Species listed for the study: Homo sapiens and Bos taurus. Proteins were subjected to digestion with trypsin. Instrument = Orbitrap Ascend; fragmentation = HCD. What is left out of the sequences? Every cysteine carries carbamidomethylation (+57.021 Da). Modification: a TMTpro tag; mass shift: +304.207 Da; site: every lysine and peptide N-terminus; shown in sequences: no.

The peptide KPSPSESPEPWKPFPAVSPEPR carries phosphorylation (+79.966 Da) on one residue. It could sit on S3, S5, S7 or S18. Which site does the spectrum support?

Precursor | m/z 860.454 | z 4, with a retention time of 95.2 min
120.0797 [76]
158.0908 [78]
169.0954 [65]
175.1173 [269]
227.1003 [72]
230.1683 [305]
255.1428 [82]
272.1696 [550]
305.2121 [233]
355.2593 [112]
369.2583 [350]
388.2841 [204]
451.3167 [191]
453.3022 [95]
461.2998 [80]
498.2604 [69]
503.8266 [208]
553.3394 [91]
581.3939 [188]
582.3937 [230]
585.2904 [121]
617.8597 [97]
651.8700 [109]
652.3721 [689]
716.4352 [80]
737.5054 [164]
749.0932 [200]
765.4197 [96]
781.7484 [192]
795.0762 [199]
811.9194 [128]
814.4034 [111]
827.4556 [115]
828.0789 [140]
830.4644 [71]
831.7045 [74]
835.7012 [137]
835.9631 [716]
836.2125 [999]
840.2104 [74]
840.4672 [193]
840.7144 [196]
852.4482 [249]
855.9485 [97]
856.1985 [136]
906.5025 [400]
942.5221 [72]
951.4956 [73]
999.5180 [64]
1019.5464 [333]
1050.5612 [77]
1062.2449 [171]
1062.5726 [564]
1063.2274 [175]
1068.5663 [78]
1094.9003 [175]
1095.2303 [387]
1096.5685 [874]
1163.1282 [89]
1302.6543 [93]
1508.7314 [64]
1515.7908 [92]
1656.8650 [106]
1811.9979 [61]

The modification sits at S7, so the peptide is KPSPSES[Phospho]PEPWKPFPAVSPEPR. Placement on S7 fits b5(2+) at 553.3394 and b6(2+) at 617.8597; placement on S5 does not. Localization to S7 is in line with b3(2+) at 461.2998, b5(2+) at 553.3394 and b6(2+) at 617.8597; localization to S3 is not. Modification at S7 explains y13(2+) at 906.5025, y15(2+) at 1019.5464 and y10 at 1096.5685; modification at S18 does not.

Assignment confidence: 98%
Marked peaks:
120.0797 F immonium
158.0908 y1-NH3
169.0954 internal PA
175.1173 y1
227.1003 internal PE
255.1428 y2-NH3
272.1696 y2
305.2121 intact tag
369.2583 b1(2+)
461.2998 b3(2+)
498.2604 y4
553.3394 b5(2+)
585.2904 y5
617.8597 b6(2+)
652.3721 b7-H3PO4(2+)
716.4352 internal PWK
737.5054 b1
765.4197 b9-H3PO4(2+)
781.7484 b12(3+)
814.4034 b9(2+)
835.9631 p-H3PO4(4+)
836.2125 p-H3PO4(4+) isotope
852.4482 y8
855.9485 p-H2O(4+)
856.1985 p-NH3(4+)
906.5025 y13(2+)
942.5221 internal PEPWK
999.5180 y9
1019.5464 y15(2+)
1096.5685 y10
1163.1282 b12-H2O(2+)
1302.6543 y21-H3PO4(2+)
1811.9979 y13